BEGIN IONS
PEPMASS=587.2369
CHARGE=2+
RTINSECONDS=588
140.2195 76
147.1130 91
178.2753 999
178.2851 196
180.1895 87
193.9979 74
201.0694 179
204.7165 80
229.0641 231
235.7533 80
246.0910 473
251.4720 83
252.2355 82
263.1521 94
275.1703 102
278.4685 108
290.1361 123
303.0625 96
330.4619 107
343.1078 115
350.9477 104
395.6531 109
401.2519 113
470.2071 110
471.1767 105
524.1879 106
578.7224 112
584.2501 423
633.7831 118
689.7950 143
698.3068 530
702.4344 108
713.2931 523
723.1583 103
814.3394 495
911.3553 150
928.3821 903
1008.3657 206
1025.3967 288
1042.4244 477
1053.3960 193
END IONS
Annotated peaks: 147.1130 [y1], 470.2071 [y3], 584.2501 [y4], 713.2931 [y5], 814.3394 [y6], 928.3821 [y7], 1042.4244 [y8], 246.0910 [b2], 911.3553 [y7-NH3], 1025.3967 [y8-NH3], 229.0641 [b2-NH3], 343.1078 [b3-NH3], 578.7224 [parent-NH3^2+]
Match: MNNTENC(cam)YK (99%)
PTMs: carbamidomethylation on C7
Monoisotopic mass: 1172.4590 Da
Precursor error: +0.2 ppm
Cleavages seen: 7 of 8
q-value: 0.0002
Protein: Gamma-tubulin complex component 3 (TUBGCP3, Q96CW5)
Protein positions: 268-276
Protein's organism: Homo sapiens
Precursor neutral mass: 1172.459 Da
Order not fixed by the main ion series: C7-Y8

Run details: Organisms in this study: Homo sapiens and Mus musculus. The sample: genotype: JMJD5 wild type. Cleaved with trypsin. Fragmentation by HCD; spectra measured on Orbitrap Fusion Lumos.